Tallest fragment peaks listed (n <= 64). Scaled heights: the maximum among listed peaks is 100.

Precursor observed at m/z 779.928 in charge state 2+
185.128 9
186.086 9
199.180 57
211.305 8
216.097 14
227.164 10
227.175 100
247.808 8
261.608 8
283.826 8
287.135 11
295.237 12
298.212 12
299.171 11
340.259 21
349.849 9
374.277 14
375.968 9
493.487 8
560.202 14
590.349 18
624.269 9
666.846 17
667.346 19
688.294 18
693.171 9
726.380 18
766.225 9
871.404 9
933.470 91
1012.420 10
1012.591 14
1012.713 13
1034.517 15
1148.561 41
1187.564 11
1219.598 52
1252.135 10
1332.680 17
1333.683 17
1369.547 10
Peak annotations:
- 374.28: y3 +KVK
- 590.35: y5 +TD
- 933.47: y8 +PMD
- 1034.52: y9 +T
- 1148.56: y10 +N
- 1219.60: y11 +A
- 1332.68: y12 +I
- 666.85: y12 2+
- 227.18: b2 +IL
- 340.26: b3 +I
- 199.18: a2
- 185.13: internal-IA
- 186.09: internal-AN
- 216.10: internal-NT
- 287.14: internal-ANT
- 298.21: internal-LIA
- 299.17: internal-IAN
- 560.20: internal-PMDTD
- 688.29: internal-PMDTDK
- 667.35: y12 2+ M+1
- 1333.68: y12 M+1
Interpretation: ILIANTPMDTDKVK (confidence 0.99)
Modified residues: none; Calculated monoisotopic mass: 1557.8436 Da; Explained intensity: 74%; Bonds covered: 7 of 13; Taxon: Chaetomium thermophilum; Observed mass: 1557.841 Da; Order not shown by the fragments: P7-D9, T10-D11, K12-K14

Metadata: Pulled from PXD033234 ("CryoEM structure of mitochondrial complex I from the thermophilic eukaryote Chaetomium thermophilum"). Organism: Thermochaetoides thermophila. The sample: material: purified mitochondrial complex I. Cleavage enzyme: trypsin. Data were collected with HCD fragmentation on Orbitrap Fusion Lumos.